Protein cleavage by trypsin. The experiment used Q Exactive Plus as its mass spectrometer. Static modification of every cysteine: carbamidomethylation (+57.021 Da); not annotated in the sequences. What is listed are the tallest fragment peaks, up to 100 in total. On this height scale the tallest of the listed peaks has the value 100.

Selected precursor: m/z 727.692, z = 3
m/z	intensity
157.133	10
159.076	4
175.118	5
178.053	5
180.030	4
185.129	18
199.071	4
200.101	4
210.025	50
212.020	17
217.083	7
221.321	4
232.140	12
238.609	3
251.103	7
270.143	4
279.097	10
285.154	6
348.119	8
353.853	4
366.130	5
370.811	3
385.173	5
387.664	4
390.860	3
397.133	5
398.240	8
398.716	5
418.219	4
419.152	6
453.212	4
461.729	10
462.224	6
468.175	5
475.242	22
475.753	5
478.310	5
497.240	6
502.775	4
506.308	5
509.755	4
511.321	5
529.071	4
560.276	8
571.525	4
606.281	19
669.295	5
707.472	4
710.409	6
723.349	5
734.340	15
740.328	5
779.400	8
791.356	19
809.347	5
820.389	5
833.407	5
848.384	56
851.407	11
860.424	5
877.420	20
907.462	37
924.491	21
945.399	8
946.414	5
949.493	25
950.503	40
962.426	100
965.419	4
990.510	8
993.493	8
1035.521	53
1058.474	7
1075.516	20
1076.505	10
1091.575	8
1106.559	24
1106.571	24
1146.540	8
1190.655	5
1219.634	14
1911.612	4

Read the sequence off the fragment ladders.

A neutral mass of 2180.054 Da follows from the precursor at m/z 727.692 with charge 3+.

y ladder, read from the C-terminal end, beginning with water plus a proton (19.018):
y1 175.118: +156.100 = R
y2 232.140: +57.022 = G
y3 418.219: +186.079 = W
y4 475.242: +57.023 = G
y5 606.281: +131.039 = M
y6 734.340: +128.059 = Q
y7 791.356: +57.016 = G
y8 848.384: +57.028 = G
y9 962.426: +114.042 = N
y10 1075.516: +113.090 = L/I
y11 1146.540: +71.024 = A
Beyond the last y ion, up to the whole peptide (MH+): 1034.52 = unidentified residues

b ions in order from the N-terminus, measured from a proton (1.007):
b2 185.129: +184.122 = a gap that may be A + L/I (this step gives no order)
b? 506.308: +321.179 = unidentified residues
b? 779.400: +273.092 = a gap that may be S + W (this step gives no order)
b? 907.462: +128.062 = Q
b? 1035.521: +128.059 = Q
b? 1106.559: +71.038 = A
b? 1219.634: +113.075 = L/I

These steps get as far as [184.122][321.179][273.092]QQALNGGQMGWGR, leaving the gaps open. Each L may be isoleucine.

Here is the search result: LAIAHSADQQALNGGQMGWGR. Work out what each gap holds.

LA weighs 184.121, for the gap of 184.122.
IAH weighs 321.180, for the gap of 321.179.
SAD weighs 273.096, for the gap of 273.092.
Calculated mass 2180.055 Da; observed 2180.054 Da.

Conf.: almost certain
Peak annotations: y1 (175.118), y2 (232.140), y3 (418.219), y4 (475.242), y5 (606.281), y6 (734.340), y7 (791.356), y8 (848.384), y9 (962.426), y10 (1075.516), y11 (1146.540), b2 (185.129), b5 (506.308), b8 (779.400), b9 (907.462), b10 (1035.521), b11 (1106.559), b12 (1219.634), y9-NH3 (945.399), y10-NH3 (1058.474), b10-NH3++ (509.755), a2 (157.133), a5 (478.310), internal SA (159.076), internal QA (200.101), internal LNG (285.154)